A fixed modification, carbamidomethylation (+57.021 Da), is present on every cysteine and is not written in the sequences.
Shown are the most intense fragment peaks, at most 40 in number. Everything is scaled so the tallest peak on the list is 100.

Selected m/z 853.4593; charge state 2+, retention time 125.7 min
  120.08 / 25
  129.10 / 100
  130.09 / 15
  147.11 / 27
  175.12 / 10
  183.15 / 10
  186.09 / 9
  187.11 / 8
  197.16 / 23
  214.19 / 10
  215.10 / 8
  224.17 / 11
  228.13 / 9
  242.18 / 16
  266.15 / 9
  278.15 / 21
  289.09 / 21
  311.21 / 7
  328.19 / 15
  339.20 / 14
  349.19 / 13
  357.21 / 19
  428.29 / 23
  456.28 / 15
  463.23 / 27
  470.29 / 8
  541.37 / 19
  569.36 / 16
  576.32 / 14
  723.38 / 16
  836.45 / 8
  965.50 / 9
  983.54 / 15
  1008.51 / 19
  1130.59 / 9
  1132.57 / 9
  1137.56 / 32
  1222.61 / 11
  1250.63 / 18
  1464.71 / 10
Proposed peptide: KLDVIGDEIFINAMK - near certain
PTMs: none | Molecular formula: C77H128N18O23S | Calculated monoisotopic mass: 1704.9120 Da | Mass error: -4.7 ppm | Backbone bonds with an ion: 12 of 14 | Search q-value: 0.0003 | From protein: Fructose-1,6-bisphosphatase (DASC09_026100, A0AAV5QLR1) | Protein positions: 82-96 | Precursor neutral mass: 1704.904 Da | Residues the ladder does not order: K1-L2, G6-D7
Interpreted peaks:
mz,ion
120.08,immonium F
129.10,y1-H2O+
130.09,y1-NH3+
147.11,y1+
186.09,int. NA
187.11,int. DV-CO
214.19,a2+
215.10,int. DV
224.17,b2-H2O+
228.13,int. IN
242.18,b2+
278.15,y2+
328.19,int. LDV
339.20,b3-H2O+
349.19,y3+
357.21,b3+
428.29,a4+
456.28,b4+
463.23,y4+
541.37,a5+
569.36,b5+
576.32,y5+
723.38,y6+
836.45,y7+
965.50,y8+
983.54,b9+
1130.59,b10+
1137.56,y10+
1250.63,y11+

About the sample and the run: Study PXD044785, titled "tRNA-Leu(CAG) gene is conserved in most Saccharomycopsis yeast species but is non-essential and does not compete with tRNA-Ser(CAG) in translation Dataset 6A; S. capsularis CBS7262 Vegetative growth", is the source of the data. The sample analysed here came from Saccharomycopsis capsularis. The sample: strain: CBS7262; material: cells; time: vegetative growth, 3 days; medium: YPD agar. The digesting enzyme was trypsin. Instrument: Q Exactive, HCD.